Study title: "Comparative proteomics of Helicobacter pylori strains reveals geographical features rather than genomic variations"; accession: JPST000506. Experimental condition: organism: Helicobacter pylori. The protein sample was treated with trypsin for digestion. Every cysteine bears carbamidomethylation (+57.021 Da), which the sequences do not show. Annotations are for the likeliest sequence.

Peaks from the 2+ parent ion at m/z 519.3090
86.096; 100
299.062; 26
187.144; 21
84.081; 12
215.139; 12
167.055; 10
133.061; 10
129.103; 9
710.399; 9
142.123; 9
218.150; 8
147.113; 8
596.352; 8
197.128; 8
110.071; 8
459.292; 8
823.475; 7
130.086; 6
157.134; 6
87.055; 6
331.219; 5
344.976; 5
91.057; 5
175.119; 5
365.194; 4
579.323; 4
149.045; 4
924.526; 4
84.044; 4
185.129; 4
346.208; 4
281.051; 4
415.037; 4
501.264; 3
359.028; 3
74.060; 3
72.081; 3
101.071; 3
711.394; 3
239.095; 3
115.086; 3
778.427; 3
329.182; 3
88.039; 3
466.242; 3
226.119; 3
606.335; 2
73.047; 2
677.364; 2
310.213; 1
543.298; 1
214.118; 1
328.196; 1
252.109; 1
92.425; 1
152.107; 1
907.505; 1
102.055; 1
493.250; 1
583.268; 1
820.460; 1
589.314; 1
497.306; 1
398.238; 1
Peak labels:
ion	m/z
y1	147.113
y2	218.150
y3	346.208
y4	459.292
y5	596.352
y6	710.399
y7	823.475
y8	924.526
b2	215.139
b5	579.323
b7	820.460
y1-H2O	129.103
y1-NH3	130.086
y3-H2O	328.196
y3-NH3	329.182
y8-NH3	907.505
b2-H2O	197.128
b3-H2O	310.213
a2	187.144
int. NH	252.109
int. LNH	365.194
int. TLNH	466.242
int. NHLQ	493.250
imm T	74.060
imm Q-NH3	84.044
imm K-NH3	84.081
imm L/I	86.096
imm N	87.055
imm Q	101.071
imm H	110.071
Peptide candidates: {"ITLNHLQAK": "high"}
Modified residues: none
Molecular formula: C46H80N14O13
Monoisotopic mass: 1036.6029 Da
Mass error: +0.5 ppm
Bonds covered: 8 of 8
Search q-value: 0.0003